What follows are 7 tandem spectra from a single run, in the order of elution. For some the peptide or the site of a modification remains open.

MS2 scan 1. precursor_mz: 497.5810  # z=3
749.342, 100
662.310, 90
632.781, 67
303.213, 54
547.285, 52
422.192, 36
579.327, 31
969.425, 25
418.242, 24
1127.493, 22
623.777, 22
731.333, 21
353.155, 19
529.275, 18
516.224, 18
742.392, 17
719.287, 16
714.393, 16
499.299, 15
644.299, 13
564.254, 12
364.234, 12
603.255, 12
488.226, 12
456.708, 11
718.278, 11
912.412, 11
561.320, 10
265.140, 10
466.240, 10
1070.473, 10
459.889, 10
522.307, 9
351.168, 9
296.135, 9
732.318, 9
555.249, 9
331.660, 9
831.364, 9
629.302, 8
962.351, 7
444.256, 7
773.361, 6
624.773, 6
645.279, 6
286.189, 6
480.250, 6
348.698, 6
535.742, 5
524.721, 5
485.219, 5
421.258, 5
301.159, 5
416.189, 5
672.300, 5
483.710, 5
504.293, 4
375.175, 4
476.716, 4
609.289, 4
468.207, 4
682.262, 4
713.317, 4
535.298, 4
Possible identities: unassigned

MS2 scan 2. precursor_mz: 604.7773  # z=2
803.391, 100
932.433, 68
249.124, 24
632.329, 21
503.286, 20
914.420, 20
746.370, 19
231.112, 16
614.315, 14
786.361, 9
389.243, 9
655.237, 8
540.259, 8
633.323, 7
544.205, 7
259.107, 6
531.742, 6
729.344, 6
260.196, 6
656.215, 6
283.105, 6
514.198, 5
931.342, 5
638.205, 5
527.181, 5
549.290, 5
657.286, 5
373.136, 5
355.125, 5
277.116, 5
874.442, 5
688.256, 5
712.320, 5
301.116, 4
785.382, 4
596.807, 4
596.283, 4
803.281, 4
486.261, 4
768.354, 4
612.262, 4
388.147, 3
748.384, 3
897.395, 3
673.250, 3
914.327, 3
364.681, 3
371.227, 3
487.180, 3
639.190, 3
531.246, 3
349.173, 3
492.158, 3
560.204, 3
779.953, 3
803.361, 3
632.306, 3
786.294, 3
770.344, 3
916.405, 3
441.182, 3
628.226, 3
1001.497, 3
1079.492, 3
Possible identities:
1. EFADNDQELK [0.90]
Theoretical neutral mass: 1207.5357 Da; Bond coverage: 6 of 9; Stretches of unproven order: A3-D4, D6-Q7, L9-K10
Matched peaks: a2 249.12, b2-H2O 259.11, y2 260.20, b2 277.12, int. ADN 301.12, int. DQE-H2O 355.13, y6-H2O^2 364.68, y3-H2O 371.23, int. DQE 373.14, y3 389.24, int. NDQE 487.18, y9-H2O^2 531.25, y9-NH3^2 531.74, y9^2 540.26, b5-NH3 560.20, y5-H2O 614.32, y5 632.33, y6-NH3 729.34, y6 746.37, b7-NH3 803.28, y8-H2O 914.42, b8-H2O 931.34, y8 932.43, y9 1079.49

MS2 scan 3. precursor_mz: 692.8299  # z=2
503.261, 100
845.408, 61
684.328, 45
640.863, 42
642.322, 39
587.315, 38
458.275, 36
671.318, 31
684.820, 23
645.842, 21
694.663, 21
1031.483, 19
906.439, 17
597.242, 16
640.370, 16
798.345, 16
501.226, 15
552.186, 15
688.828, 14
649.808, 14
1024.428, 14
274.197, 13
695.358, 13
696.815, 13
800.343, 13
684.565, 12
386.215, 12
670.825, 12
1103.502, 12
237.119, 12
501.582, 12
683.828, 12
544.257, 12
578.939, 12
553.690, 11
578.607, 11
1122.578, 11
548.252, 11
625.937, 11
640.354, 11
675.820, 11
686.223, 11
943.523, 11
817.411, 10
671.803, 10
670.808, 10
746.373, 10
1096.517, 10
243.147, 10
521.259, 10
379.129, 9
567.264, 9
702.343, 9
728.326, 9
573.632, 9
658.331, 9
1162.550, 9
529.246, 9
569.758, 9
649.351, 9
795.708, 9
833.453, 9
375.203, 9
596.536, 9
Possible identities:
1. YTDFRDEPVSR [0.80]
2. something else [0.20]
Matched peaks: y4 458.28, y8^2 503.26, int. FRDE 548.25, y5 587.32, parent-H2O^2 683.83, y6 702.34, b6 798.35, b8 1024.43, y9-NH3 1103.50

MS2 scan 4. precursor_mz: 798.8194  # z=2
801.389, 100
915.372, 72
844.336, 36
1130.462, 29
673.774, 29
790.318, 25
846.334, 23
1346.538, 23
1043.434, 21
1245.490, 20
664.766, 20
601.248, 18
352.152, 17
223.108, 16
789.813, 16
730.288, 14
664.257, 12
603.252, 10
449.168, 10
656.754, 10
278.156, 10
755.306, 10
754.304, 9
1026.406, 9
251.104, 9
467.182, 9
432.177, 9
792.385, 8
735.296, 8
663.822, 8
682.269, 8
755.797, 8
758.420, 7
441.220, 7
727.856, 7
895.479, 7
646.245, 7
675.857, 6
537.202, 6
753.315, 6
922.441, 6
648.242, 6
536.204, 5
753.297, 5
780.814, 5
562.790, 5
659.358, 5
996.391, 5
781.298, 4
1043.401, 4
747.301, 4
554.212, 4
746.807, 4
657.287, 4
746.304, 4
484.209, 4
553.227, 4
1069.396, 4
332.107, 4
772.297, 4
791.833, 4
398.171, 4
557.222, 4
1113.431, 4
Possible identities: no peptide assigned

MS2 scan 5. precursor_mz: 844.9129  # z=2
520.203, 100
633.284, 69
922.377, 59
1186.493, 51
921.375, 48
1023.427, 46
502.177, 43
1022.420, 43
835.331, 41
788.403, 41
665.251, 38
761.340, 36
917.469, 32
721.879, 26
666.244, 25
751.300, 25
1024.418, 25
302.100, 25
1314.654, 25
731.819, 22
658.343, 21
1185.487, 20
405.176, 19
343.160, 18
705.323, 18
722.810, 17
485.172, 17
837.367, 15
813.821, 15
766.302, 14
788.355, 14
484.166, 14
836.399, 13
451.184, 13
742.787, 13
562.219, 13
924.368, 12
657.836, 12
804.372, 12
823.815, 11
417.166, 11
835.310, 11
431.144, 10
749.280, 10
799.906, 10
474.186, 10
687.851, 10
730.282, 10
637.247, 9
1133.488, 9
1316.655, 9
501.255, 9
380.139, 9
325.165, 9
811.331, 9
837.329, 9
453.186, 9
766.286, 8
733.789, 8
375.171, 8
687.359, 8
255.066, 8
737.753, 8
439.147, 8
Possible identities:
1. DMKPSNVLVNQQC(cam)R [0.50]
2. something else [0.50]
Matched peaks: b3 375.17, y11^2 657.84, y5 705.32, y12^2 721.88, y6 804.37, parent-NH3^2 836.40, y7 917.47, y11 1314.65
Probably mixed in: ADEGEYTC(cam)QIDDDR/2 at m/z 843.83, with y3 405.18, b5 502.18, y4 520.20, y5 633.28, y7 921.38, y8 1022.42, y9 1185.49

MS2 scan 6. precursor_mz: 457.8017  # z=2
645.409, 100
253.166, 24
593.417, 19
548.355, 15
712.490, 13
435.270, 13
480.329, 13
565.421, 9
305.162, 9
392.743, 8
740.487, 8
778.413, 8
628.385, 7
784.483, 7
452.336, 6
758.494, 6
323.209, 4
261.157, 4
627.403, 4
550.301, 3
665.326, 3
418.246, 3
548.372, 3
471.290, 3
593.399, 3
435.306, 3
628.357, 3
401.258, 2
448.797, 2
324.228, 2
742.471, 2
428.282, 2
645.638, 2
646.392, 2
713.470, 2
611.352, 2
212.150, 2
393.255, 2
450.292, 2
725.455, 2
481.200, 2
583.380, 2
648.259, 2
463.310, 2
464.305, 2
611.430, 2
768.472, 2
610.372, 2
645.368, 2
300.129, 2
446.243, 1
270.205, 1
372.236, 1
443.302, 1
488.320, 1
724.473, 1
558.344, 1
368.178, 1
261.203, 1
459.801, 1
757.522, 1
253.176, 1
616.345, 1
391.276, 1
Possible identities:
1. LRPILFR [0.95]
Theoretical neutral mass: 913.5862 Da; Bond coverage: 6 of 6; Stretches of unproven order: none
Matched peaks: b2-NH3 253.17, y2-NH3 305.16, y5^2 323.21, int. PIL 324.23, y6-NH3^2 392.74, y6^2 401.26, y3-NH3 418.25, y3 435.27, parent-H2O^2 448.80, a4 452.34, b4 480.33, y4 548.36, a5 565.42, b5 593.42, y5-NH3 628.39, y5 645.41, a6 712.49, b6 740.49, y6-NH3 784.48

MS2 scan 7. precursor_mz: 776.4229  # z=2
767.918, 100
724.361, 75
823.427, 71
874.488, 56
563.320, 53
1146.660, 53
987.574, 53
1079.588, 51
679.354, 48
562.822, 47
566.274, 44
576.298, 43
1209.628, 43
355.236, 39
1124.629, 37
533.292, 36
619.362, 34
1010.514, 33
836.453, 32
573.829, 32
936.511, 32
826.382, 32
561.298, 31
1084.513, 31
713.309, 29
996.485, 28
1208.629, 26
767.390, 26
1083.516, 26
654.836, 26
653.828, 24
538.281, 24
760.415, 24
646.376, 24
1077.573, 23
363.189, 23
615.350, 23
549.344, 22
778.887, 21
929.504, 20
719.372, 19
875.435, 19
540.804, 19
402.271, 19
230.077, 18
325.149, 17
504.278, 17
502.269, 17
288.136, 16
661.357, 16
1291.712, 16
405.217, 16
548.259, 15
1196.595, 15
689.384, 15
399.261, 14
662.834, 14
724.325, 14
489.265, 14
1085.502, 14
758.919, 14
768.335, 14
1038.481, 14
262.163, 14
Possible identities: no confident match
Some peaks fit a peptide that may have been co-isolated: LLQLSC(cam)FISQDVK/2 at m/z 775.92, with b3 355.24, y4 489.27, y5 576.30, y6 689.38, y7 836.45, y8 996.49, y9 1083.52, y10 1196.60

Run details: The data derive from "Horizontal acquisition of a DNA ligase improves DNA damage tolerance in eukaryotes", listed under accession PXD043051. Organism(s): Adineta vaga. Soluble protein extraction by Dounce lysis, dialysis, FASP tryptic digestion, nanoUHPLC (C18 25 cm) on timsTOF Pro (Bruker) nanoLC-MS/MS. Conditions of this sample: material: whole animal soluble protein extract. Peptides were produced with trypsin as the protease. MS used: timsTOF Pro.